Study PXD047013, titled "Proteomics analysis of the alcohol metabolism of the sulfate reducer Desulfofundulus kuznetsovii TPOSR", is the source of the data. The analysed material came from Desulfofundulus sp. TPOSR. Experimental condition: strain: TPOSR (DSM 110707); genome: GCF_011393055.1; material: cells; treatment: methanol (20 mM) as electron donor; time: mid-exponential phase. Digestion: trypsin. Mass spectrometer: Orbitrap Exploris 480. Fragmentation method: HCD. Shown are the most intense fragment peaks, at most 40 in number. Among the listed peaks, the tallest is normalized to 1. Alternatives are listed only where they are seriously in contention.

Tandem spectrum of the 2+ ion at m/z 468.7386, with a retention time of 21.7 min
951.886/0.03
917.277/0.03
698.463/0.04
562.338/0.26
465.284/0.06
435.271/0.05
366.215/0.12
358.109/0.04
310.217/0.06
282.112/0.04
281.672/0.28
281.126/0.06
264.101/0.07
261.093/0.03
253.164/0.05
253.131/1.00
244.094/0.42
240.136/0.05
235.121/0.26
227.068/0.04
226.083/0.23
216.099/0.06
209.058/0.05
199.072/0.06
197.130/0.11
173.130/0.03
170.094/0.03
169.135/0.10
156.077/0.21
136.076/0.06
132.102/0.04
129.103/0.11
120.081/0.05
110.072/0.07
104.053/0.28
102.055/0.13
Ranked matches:
- ENMPVIPH: firm
Calculated monoisotopic mass: 935.4535 Da; Mass error: +9.8 ppm; Share of listed intensity explained: 81%; Precursor neutral mass: 935.463 Da; Peptide ends: one end was not made by the enzyme; Stretches of unproven order: E1-N2
Fragment assignments:
102.06  a1
104.05  imm M
110.07  imm H
156.08  y1
169.14  internal PV-CO
197.13  internal PV
216.10  a2
226.08  b2-H2O
227.07  b2-NH3
235.12  y2-H2O
244.09  b2
253.13  y2
281.67  y5^2+
310.22  internal PVI
358.11  b3-NH3
366.22  y3
465.28  y4
562.34  y5